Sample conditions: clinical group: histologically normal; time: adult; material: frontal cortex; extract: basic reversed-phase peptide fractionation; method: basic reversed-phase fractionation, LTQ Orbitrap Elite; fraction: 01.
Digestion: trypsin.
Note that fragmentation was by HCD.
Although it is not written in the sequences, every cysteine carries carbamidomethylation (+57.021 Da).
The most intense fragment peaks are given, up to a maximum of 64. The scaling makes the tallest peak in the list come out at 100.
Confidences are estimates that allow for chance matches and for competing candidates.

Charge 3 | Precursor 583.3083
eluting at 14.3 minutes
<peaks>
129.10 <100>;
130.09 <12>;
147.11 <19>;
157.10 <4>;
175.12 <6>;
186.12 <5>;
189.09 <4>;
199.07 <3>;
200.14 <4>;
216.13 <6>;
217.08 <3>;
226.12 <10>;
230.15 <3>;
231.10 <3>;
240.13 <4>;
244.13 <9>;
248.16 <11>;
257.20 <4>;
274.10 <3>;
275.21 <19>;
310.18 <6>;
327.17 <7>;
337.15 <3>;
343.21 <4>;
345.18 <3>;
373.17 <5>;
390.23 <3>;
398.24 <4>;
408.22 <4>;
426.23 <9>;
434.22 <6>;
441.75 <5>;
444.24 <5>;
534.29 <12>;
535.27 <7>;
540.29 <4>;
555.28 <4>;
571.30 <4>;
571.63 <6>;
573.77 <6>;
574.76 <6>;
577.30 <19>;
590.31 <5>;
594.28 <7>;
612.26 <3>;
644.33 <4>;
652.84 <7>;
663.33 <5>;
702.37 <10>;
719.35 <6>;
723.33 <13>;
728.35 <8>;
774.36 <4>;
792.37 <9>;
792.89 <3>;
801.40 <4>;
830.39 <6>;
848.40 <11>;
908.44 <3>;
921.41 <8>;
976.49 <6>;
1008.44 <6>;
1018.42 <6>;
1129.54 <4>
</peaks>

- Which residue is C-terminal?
  Lysine (K).

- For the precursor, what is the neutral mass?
  Mass (neutral) 1746.903 Da, computed as (m/z − 1.00728) × 3.

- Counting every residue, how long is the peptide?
  15 residues long.

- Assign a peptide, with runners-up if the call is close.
  * ESKVEAKKEEAEDKK	very high

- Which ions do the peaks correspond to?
    129.10 y1-H2O+
  130.09 y1-NH3+
  147.11 y1+
  189.09 a2+
  199.07 b2-H2O+
  217.08 b2+
  257.20 y2-H2O+
  275.21 y2+
  327.17 b3-H2O+
  345.18 b3+
  373.17 internal-EDK
  390.23 y3+
  426.23 b4-H2O+
  441.75 b8-H2O++
  444.24 b4+
  540.29 y14+++
  555.28 b5-H2O+
  577.30 precursor-H2O+++
  590.31 y5+
  652.84 y11++
  702.37 y12++
  719.35 y6+
  728.35 b13-H2O++
  792.89 b14-NH3++
  801.40 b14++
  830.39 y7-H2O+
  848.40 y7+
  976.49 y8+